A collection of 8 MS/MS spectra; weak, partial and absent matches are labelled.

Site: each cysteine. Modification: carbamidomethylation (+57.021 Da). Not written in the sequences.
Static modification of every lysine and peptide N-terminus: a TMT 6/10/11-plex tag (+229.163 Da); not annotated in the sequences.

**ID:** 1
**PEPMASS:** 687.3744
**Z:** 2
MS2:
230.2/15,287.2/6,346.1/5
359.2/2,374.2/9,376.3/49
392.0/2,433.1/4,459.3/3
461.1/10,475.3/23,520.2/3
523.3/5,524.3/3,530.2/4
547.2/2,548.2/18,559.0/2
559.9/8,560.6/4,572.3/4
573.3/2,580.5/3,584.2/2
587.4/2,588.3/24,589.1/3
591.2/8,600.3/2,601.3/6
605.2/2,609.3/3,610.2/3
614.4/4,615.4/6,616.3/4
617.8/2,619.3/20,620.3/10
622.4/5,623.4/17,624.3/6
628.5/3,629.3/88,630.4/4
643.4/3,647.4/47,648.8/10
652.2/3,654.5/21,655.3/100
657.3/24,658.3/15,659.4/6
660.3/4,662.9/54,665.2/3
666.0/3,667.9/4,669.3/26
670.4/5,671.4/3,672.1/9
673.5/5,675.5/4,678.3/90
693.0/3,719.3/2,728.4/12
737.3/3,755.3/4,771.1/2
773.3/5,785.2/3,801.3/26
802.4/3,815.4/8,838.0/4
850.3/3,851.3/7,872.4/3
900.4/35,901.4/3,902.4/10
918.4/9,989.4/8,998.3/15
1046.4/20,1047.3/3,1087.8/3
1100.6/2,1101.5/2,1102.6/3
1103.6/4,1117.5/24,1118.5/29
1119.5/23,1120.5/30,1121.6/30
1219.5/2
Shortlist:
1. GSSSAS[Phospho]IVK: firm
PTMs: phosphorylation on S6
Share of listed intensity explained: 36%
Neutral mass: 1372.734 Da
Annotation: 287.2 (b1); 346.1 (a2); 359.2 (y1-NH3); 374.2 (b2); 376.3 (y1); 433.1 (a3); 461.1 (b3); 475.3 (y2); 520.2 (a4); 530.2 (b4-H2O); 548.2 (b4); 588.3 (y3); 601.3 (b5-H2O); 619.3 (b5); 620.3 (b5 isotope); 657.3 (y4-H3PO4); 678.3 (precursor-H2O 2+); 728.4 (y5-H3PO4); 737.3 (y4-H2O); 755.3 (y4); 801.3 (b7-H3PO4); 802.4 (b7-H3PO4 isotope); 815.4 (y6-H3PO4); 900.4 (b8-H3PO4); 901.4 (b8-H3PO4 isotope); 902.4 (y7-H3PO4); 989.4 (y8-H3PO4); 998.3 (b8)

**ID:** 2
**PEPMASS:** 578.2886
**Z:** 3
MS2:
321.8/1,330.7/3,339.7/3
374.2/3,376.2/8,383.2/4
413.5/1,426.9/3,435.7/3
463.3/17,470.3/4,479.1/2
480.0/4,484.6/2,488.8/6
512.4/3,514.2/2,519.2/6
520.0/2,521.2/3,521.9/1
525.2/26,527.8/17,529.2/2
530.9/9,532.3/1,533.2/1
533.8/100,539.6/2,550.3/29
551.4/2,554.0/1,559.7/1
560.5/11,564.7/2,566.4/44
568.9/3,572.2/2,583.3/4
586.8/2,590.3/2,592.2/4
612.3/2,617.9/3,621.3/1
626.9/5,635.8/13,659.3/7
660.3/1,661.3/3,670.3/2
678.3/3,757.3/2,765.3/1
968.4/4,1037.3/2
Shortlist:
1. ATSTS[Phospho]PNSQSSK: tentative
2. ATS[Phospho]TSPNSQSSK: speculative
3. AT[Phospho]STSPNSQSSK: speculative
Positional isomers that this scan does not fully resolve.
Neutral mass: 1731.844 Da
Annotation for the first candidate: 339.7 (y4 2+); 374.2 (a2); 376.2 (y1); 383.2 (y5 2+); 435.7 (b7-H3PO4 2+); 463.3 (y2); 479.1 (b8-H3PO4 2+); 488.8 (y7 2+); 519.2 (b8-H2O 2+); 550.3 (y3); 551.4 (y3 isotope); 583.3 (b9-H2O 2+); 592.2 (b9 2+); 626.9 (b10-H2O 2+); 635.8 (b10 2+); 659.3 (b5-H3PO4); 660.3 (b5-H3PO4 isotope); 661.3 (y4-NH3); 670.3 (b11-H2O 2+); 678.3 (y4); 968.4 (b7)

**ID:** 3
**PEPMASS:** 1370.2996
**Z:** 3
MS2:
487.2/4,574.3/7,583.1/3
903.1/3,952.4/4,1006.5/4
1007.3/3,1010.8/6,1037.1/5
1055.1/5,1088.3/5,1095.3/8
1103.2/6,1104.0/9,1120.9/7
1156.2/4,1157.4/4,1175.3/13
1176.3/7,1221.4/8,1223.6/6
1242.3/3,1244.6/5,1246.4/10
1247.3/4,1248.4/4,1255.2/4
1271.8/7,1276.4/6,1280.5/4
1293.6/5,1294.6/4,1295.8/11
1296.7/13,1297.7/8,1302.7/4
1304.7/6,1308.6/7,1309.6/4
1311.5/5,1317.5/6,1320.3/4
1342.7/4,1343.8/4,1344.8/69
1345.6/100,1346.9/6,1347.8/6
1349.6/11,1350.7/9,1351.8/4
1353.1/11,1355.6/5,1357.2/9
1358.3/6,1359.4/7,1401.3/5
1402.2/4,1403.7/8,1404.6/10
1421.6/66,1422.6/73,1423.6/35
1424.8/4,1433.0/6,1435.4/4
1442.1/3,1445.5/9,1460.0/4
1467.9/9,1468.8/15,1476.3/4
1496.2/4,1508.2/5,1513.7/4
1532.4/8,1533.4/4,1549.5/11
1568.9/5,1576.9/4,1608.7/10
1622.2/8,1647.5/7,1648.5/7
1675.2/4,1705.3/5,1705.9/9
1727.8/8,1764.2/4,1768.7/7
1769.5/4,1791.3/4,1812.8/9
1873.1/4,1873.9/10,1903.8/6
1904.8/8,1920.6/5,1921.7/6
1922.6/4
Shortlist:
1. SAVSPSTFNTSIPTNAVSVVSSVDSAQASDM[Oxidation]GGES[Phospho]PGSR: good
2. SAVSPSTFNTSIPTNAVSVVSSVDSAQASDM[Oxidation]GGESPGS[Phospho]R: speculative
Positional isomers that this scan does not fully resolve.
PTMs: oxidation on M31 and phosphorylation on S35
Share of listed intensity explained: 37%
Neutral mass: 4107.877 Da
Annotation for the first candidate: 574.3 (b4); 583.1 (y5); 1006.5 (b8); 1088.3 (y10); 1095.3 (b20 2+); 1175.3 (y11); 1176.3 (y11 isotope); 1221.4 (b10); 1246.4 (y12); 1247.3 (y12 isotope); 1276.4 (y13-H3PO4); 1295.8 (y27-H3PO4 2+ or y26 2+); 1308.6 (b11); 1309.6 (b11 isotope); 1344.8 (y27 2+); 1401.3 (y28 2+); 1403.7 (b12-H2O); 1404.6 (b12-NH3); 1421.6 (b12); 1445.5 (y14); 1467.9 (b28 2+); 1532.4 (y15); 1533.4 (y15 isotope); 1549.5 (y16-H3PO4); 1576.9 (y32-H3PO4 2+); 1647.5 (y16); 1705.9 (a15); 1812.8 (y37-H3PO4 2+); 1903.8 (b17); 1904.8 (b17 isotope); 1920.6 (y19)

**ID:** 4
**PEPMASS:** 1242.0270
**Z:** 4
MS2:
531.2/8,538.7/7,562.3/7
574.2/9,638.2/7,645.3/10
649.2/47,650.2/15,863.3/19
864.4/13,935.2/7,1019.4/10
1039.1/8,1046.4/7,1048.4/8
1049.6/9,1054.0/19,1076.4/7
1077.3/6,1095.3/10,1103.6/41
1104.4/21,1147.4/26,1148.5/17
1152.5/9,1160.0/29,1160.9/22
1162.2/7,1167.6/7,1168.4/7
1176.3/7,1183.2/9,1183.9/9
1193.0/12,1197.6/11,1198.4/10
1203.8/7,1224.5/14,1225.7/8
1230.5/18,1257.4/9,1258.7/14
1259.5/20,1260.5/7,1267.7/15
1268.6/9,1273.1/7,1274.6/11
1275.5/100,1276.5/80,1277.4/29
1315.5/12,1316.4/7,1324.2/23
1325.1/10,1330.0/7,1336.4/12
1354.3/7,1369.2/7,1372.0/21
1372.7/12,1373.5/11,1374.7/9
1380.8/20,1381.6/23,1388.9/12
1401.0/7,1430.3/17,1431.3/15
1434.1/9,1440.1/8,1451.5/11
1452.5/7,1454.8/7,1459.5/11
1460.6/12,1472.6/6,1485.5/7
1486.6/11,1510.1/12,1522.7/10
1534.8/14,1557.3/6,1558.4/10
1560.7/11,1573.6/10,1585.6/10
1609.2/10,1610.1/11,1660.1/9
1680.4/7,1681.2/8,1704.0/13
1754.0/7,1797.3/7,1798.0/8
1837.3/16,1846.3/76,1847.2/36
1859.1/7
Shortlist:
1. SITNGSDDGAQPSTSTAQEQDDVLIVDS[Phospho]DEEDSSNNADVSEEER: fair
2. SITNGSDDGAQPSTSTAQEQDDVLIVDSDEEDS[Phospho]SNNADVSEEER: speculative
3. SITNGSDDGAQPSTSTAQEQDDVLIVDSDEEDSS[Phospho]NNADVSEEER: speculative
Positional isomers that this scan does not fully resolve.
Neutral mass: 4964.079 Da
Annotation for the first candidate: 531.2 (b3); 562.3 (y4); 645.3 (b4); 649.2 (y5); 650.2 (y5 isotope); 863.3 (y7); 864.4 (y7 isotope); 1019.4 (b8); 1048.4 (y9); 1054.0 (y18 2+); 1076.4 (b9); 1103.6 (y19 2+); 1147.4 (b10); 1148.5 (b10 isotope); 1160.0 (y20 2+); 1167.6 (y21-H3PO4 2+); 1258.7 (b23-H2O 2+ or b11-NH3); 1267.7 (b23 2+); 1274.6 (y23-H3PO4 2+); 1275.5 (b11); 1276.5 (b11 isotope); 1324.2 (b24 2+); 1336.4 (y12); 1380.8 (b25 2+ or y24 2+); 1430.3 (b26 2+); 1451.5 (y13); 1452.5 (y13 isotope); 1459.5 (b13); 1460.6 (y26-H3PO4 2+); 1560.7 (b14); 1573.6 (y27 2+); 1609.2 (y28 2+); 1660.1 (y29 2+)

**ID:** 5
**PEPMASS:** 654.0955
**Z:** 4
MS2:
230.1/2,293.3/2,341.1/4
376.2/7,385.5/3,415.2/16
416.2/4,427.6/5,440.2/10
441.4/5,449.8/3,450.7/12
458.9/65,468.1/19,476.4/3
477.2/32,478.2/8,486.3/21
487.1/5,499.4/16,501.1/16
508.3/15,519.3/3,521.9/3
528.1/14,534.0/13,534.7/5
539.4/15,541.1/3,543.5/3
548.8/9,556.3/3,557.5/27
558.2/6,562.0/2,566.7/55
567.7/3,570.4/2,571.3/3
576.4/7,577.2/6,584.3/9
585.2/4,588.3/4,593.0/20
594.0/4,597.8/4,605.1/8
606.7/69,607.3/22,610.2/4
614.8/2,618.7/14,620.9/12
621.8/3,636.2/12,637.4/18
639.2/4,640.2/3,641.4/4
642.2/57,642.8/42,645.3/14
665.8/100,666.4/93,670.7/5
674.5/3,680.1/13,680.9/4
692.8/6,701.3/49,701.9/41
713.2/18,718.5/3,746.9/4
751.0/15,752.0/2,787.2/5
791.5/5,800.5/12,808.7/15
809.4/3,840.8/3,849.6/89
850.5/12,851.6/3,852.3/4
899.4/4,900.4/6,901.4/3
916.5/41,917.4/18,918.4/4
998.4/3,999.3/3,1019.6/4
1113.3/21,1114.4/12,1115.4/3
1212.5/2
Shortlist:
1. EEETS[Phospho]IDVAGKPNEVTK: tentative
2. EEET[Phospho]SIDVAGKPNEVTK: tentative
Positional isomers that this scan does not fully resolve.
Neutral mass: 2612.353 Da
Annotation for the first candidate: 376.2 (y1); 458.9 (y6 2+); 468.1 (y9 3+); 477.2 (y2); 478.2 (y2 isotope); 501.1 (y10 3+); 539.4 (y11 3+); 576.4 (y3); 606.7 (b8 2+); 637.4 (y7 2+); 642.2 (b9 2+); 665.8 (y8 2+); 701.3 (y9 2+); 751.0 (y10 2+); 787.2 (b5-H3PO4); 800.5 (b11-H3PO4 2+); 808.7 (y11 2+); 849.6 (b11 2+); 900.4 (b6-H3PO4); 901.4 (b6-H3PO4 isotope); 916.5 (y6); 917.4 (y6 isotope); 998.4 (b6); 999.3 (b6 isotope); 1113.3 (b7); 1114.4 (b7 isotope); 1212.5 (b8)

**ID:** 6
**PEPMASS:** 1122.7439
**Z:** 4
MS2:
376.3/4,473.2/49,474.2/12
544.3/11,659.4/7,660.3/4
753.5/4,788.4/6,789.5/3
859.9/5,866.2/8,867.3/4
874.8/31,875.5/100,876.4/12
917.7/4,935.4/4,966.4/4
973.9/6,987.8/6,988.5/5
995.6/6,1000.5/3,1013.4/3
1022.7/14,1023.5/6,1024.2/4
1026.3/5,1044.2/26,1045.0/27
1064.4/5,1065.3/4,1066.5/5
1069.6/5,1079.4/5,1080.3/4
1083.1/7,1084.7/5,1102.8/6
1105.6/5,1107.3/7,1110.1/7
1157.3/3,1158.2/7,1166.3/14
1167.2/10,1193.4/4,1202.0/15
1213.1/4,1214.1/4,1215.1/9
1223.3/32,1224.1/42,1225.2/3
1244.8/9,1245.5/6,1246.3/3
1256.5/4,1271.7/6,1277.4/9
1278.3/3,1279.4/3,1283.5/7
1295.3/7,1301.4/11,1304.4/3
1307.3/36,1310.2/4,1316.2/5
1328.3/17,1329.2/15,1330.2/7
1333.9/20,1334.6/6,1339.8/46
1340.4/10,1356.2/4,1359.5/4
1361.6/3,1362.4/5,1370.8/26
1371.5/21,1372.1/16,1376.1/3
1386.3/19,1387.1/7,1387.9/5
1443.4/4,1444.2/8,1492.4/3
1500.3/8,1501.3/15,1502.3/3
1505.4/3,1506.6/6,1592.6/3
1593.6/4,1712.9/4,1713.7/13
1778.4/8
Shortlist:
1. QQLEEEEENFSRPQIDENPLDDNS[Phospho]EEEM[Oxidation]EDAPK: firm
PTMs: phosphorylation on S24 and oxidation on M28
Share of listed intensity explained: 28%
Neutral mass: 4486.946 Da
Annotation: 376.3 (y1); 473.2 (y2); 474.2 (y2 isotope); 544.3 (y3); 659.4 (y4); 660.3 (y4 isotope); 788.4 (y5); 789.5 (y5 isotope); 874.8 (b12 2+); 935.4 (y6); 1022.7 (y15 2+); 1044.2 (b15 2+ or y24 3+); 1064.4 (y7); 1065.3 (y7 isotope); 1166.3 (b17 2+); 1223.3 (b18 2+); 1271.7 (b19 2+); 1328.3 (b20 2+); 1370.8 (y21 2+); 1500.3 (b23 2+); 1592.6 (b11); 1712.9 (b26 2+)

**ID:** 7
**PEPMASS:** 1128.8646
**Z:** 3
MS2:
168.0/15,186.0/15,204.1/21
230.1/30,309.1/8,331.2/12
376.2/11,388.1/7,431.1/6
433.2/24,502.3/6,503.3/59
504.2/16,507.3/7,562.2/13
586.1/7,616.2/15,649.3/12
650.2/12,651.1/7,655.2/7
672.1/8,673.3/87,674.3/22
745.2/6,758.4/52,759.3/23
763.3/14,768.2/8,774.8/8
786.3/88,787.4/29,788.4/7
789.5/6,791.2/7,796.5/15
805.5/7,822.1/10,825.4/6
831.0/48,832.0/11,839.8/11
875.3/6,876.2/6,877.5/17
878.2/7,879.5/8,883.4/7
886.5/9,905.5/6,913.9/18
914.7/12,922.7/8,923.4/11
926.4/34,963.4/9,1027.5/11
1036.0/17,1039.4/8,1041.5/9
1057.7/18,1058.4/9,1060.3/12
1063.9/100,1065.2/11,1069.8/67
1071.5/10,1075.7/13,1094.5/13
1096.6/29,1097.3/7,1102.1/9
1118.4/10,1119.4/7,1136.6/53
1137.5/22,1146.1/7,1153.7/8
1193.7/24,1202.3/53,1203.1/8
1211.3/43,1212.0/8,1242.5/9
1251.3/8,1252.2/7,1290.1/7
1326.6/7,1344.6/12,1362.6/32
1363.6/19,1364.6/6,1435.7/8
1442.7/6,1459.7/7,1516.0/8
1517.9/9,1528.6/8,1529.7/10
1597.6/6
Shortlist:
1. TGDLGIPPNPEDRS[Phospho]PS[Phospho]PEPIYNSEGK: firm
PTMs: phosphorylation on S14 and phosphorylation on S16
Share of listed intensity explained: 47%
Neutral mass: 3383.572 Da
Annotation: 331.2 (b1); 376.2 (y1); 388.1 (b2); 433.2 (y2); 503.3 (b3); 504.2 (b3 isotope); 562.2 (y3); 616.2 (b4); 649.3 (y4); 655.2 (b5-H2O); 673.3 (b5); 674.3 (b5 isotope); 758.4 (a6 or y17-H2O 3+); 763.3 (y5); 786.3 (b6); 787.4 (b6 isotope); 796.5 (b13 2+); 831.0 (b14-H3PO4 2+); 879.5 (b15-H3PO4 2+); 883.4 (b7); 926.4 (y6); 963.4 (b16-H3PO4 2+); 1039.4 (y7); 1060.3 (b17 2+); 1094.5 (b9); 1136.6 (y8); 1137.5 (y8 isotope); 1146.1 (y17 2+); 1242.5 (y19-H2O 2+); 1344.6 (y10-H2O); 1362.6 (y10); 1363.6 (y10 isotope); 1435.7 (b12); 1529.7 (y11)

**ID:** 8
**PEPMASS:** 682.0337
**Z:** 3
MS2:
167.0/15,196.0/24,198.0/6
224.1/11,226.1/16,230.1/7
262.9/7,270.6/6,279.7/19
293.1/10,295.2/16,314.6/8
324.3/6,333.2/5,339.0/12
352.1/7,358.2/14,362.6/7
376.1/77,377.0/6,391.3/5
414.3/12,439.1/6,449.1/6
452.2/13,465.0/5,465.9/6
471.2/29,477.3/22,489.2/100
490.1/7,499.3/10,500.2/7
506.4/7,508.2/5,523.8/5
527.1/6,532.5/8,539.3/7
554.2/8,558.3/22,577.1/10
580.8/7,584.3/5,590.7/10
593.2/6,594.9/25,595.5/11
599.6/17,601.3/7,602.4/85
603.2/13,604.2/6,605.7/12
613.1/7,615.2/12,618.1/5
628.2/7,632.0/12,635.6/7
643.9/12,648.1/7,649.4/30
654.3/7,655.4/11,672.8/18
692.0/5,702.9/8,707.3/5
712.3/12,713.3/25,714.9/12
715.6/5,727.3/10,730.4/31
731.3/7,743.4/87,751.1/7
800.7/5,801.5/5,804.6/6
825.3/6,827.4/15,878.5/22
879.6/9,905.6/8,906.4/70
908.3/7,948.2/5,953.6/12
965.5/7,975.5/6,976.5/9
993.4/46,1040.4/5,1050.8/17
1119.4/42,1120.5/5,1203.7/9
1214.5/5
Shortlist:
1. QISGQYSGS[Phospho]PQLLK: firm
PTMs: phosphorylation on S9
Share of listed intensity explained: 50%
Neutral mass: 2043.079 Da
Annotation: 358.2 (b1 or y1-H2O); 376.1 (y1); 377.0 (y1 isotope); 414.3 (y5 2+); 471.2 (b2); 477.3 (y7-H3PO4 2+); 489.2 (y2); 490.1 (y2 isotope); 558.3 (b3); 602.4 (y3); 603.2 (y3 isotope); 615.2 (b4); 672.8 (b11-H3PO4 2+); 730.4 (y4); 731.3 (y4 isotope); 743.4 (b5); 827.4 (y5); 906.4 (b6); 975.5 (b7-H2O); 976.5 (y6-H2O or b7-NH3); 993.4 (b7); 1119.4 (b9-H3PO4)

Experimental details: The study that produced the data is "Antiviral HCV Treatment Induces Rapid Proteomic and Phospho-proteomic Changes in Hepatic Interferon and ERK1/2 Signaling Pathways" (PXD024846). Organism(s): Homo sapiens. Analysis was carried out on Orbitrap Fusion. Fragment m/z values are accurate only to about 0.5.